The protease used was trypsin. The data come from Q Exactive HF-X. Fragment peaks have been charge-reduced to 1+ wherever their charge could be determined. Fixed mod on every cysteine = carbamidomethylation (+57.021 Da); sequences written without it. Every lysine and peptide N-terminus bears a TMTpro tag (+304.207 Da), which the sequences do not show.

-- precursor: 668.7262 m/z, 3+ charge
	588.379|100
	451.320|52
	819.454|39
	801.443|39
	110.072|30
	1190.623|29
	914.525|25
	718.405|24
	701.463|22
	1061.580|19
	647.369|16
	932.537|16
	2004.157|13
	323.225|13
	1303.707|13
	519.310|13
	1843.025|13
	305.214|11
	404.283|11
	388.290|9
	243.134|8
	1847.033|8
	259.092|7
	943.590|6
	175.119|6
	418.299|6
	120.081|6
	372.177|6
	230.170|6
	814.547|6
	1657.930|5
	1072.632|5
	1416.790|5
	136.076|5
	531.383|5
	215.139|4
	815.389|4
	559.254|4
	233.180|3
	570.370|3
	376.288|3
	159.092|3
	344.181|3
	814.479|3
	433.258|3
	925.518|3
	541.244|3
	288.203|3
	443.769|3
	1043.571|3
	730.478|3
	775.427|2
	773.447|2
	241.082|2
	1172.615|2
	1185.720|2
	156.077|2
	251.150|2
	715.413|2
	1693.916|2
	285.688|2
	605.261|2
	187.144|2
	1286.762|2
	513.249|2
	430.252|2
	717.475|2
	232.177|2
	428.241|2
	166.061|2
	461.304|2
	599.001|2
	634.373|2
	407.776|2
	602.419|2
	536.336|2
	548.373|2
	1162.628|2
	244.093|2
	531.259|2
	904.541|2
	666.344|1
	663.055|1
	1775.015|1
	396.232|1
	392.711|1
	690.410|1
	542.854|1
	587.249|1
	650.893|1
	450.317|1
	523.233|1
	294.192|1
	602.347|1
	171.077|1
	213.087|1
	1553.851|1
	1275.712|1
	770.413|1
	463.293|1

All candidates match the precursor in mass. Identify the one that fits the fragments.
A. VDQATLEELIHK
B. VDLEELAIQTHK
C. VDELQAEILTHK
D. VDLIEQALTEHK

Answer: A
Compare the matched b and y ions: 20 for A, 6 for B, 6 for C and 6 for D.

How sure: near certain, 99%
What each peak is: y1 451.320; y2 588.379; y3 701.463; y4 814.547; y4²⁺ 407.776; y5 943.590; y6 1072.632; y7 1185.720; y8 1286.762; b1 404.283; b2 519.310; b3 647.369; b4 718.405; b5 819.454; b6 932.537; b7 1061.580; b8 1190.623; b9 1303.707; b10 1416.790; b11 1553.851; y2-H2O 570.370; y5-H2O²⁺ 463.293; b5-H2O 801.443; b6-H2O 914.525; b7-H2O 1043.571; b8-H2O 1172.615; a1 376.288; a4 690.410; a6 904.541; a8 1162.628; a9 1275.712; prec-NH3³⁺ 663.055; prec 2004.157; int(TL-CO) 187.144; int(TL) 215.139; int(EE-H2O) 241.082; int(LE) 243.134; int(DQ) 244.093; int(IH) 251.150; int(EE) 259.092; int(TLE) 344.181; int(LEE) 372.177; immonium H 110.072; whole tag 305.214